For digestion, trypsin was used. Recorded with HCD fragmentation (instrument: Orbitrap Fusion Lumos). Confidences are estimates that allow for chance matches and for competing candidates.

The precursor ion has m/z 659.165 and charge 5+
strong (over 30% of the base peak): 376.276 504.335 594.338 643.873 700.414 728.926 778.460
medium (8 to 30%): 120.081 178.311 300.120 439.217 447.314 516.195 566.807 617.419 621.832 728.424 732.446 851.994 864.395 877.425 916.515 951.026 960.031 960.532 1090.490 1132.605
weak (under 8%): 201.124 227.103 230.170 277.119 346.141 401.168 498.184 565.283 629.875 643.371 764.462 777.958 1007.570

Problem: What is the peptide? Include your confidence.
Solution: [TMT6plex]-SK[TMT6plex]PETGEVIGVFESLQPSDTDLGAK[TMT6plex] (confidence 99%)

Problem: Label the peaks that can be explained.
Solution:
* 728.926 = b10²⁺
* 504.335 = y3
* 778.460 = b11²⁺
* 643.873 = b8²⁺
* 594.338 = b7²⁺
* 376.276 = y1
* 700.414 = b9²⁺
* 516.195 = int(PSDTD)
* 447.314 = y2
* 120.081 = Imm-F
* 951.026 = b14-H2O²⁺
* 617.419 = y4
* 566.807 = y9²⁺
* 1132.605 = y9
* 916.515 = b13²⁺
* 960.532 = b14²⁺+i
* 851.994 = b12²⁺
* 732.446 = y5
* 300.120 = int(PSD)
* 960.031 = b14²⁺
* 621.832 = y10-H2O²⁺
* 277.119 = int(FE)
* 230.170 = whole tag
* 227.103 = int(PE)
* 1007.570 = b15-H2O²⁺
* 201.124 = int(SL)
* 401.168 = int(PSDT)

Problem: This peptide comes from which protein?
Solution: Oxygen-evolving enhancer protein 1-1, chloroplastic (PSBO1, P23321), residues 292 to 316; number of other genes with the same peptide: 4.

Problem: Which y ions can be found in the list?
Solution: y1, y2, y3, y4, y5 and y9.

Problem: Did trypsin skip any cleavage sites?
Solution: None were missed.

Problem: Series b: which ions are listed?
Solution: b7, b8, b9, b10, b11, b12, b13 and b14.